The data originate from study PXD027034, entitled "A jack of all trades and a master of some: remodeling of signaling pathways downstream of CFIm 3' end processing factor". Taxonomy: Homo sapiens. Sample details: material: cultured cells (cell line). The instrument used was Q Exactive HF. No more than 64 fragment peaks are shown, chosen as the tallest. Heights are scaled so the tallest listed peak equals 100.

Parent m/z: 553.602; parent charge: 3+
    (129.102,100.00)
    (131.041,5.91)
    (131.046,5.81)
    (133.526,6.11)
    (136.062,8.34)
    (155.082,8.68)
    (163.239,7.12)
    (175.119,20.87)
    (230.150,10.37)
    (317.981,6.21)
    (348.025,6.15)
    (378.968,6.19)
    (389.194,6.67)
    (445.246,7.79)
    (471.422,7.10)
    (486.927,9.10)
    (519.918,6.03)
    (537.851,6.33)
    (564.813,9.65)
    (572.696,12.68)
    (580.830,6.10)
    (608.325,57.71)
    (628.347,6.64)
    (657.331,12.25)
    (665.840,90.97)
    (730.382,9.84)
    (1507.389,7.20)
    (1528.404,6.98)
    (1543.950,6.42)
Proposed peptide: none found